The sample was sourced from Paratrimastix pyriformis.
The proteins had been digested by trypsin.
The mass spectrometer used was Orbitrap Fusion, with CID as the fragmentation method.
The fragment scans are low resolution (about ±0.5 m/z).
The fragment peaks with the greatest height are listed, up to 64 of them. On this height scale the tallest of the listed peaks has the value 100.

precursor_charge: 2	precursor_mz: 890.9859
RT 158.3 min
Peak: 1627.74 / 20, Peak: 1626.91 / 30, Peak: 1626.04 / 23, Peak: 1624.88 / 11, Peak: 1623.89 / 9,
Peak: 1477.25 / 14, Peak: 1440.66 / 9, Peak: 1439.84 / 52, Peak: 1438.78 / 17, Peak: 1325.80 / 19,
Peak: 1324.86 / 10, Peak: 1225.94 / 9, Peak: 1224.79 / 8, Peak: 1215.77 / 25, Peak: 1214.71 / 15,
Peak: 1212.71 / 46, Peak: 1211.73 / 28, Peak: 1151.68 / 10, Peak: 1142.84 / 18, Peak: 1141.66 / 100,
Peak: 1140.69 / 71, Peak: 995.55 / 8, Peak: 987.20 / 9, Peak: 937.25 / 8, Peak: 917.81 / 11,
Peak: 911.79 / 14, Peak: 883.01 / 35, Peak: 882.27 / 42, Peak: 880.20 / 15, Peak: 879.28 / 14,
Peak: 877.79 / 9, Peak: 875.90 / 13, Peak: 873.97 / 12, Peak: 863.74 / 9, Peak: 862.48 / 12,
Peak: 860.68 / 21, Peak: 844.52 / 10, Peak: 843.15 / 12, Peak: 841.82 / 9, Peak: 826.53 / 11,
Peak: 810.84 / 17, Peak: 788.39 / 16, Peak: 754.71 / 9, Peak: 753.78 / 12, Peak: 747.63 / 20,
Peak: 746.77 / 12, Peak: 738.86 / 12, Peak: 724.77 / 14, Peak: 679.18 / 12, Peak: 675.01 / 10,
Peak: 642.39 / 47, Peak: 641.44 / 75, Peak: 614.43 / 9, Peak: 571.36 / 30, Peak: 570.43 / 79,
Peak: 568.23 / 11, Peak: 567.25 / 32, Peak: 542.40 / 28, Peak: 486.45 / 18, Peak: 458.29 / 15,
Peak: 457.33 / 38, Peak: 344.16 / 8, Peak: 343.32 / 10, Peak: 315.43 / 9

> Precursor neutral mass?
It is 1779.957 Da, since (m/z − 1.00728) × 2 gives that value.

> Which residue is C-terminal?
That is arginine (R).

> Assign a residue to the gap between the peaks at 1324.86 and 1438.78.
That is a gap of 113.92, so it matches asparagine (N) (residue mass 114.04).

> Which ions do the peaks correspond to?
  570.43 b(3)
  641.44 b(4)
  1140.69 y(9)
  882.27 p-H2O²⁺
  457.33 b(2)
  567.25 y(4)
  571.36 b(3) 13C
  1211.73 y(10)
  542.40 a(3)
  1438.78 y(12)
  1214.71 b(9)
  458.29 b(2) 13C
  568.23 y(4) 13C
  343.32 b(1)
  1324.86 y(11)
  315.43 a(1)

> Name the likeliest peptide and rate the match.
(tmt)-LNLAPSIFENFMR (prob. 99%)

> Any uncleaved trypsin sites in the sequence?
Zero missed sites.

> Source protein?
Long chain acyl-CoA synthetase 7 (PAPYR_3713, A0ABQ8ULD1), residues 741 to 753.

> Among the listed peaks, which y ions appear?
y4, y9, y10, y11 and y12.